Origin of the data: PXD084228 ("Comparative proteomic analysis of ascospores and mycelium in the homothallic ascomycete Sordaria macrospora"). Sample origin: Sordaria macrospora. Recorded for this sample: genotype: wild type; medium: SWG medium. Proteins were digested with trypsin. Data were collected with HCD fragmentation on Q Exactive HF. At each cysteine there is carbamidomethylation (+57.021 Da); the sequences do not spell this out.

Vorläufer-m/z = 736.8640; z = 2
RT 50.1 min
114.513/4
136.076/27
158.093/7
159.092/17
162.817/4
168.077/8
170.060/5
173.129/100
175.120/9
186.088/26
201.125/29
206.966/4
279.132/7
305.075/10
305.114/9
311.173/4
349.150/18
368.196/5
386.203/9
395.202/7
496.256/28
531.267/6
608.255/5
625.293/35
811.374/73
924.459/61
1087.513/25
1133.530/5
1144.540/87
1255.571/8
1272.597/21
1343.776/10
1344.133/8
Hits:
1. SLQGYLWETGYR | 99%
Mods: none | Calculated mass: 1471.7096 Da | Mass error: +2.6 ppm | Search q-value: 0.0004 | Protein match: Enolase-phosphatase E1 (UTR4, A0A8S8ZP40) | Organism: Sordaria macrospora | Measured neutral mass: 1471.713 Da | Residues the ladder does not order: S1-L2, G10-Y11
Assigned peaks:
114.513/4 (?)
136.076/27 (imm Y)
158.093/7 (y1-NH3)
159.092/17 (imm W)
162.817/4 (?)
168.077/8 (?)
170.060/5 (?)
173.129/100 (a2)
175.120/9 (y1)
186.088/26 (QG internal)
201.125/29 (b2)
206.966/4 (?)
279.132/7 (?)
305.075/10 (?)
305.114/9 (?)
311.173/4 (b3-H2O)
349.150/18 (QGY internal)
368.196/5 (b4-H2O)
386.203/9 (b4)
395.202/7 (y3)
496.256/28 (y4)
531.267/6 (?)
608.255/5 (?)
625.293/35 (y5)
811.374/73 (y6)
924.459/61 (y7)
1087.513/25 (y8)
1133.530/5 (?)
1144.540/87 (y9)
1255.571/8 (y10-NH3)
1272.597/21 (y10)
1343.776/10 (?)
1344.133/8 (?)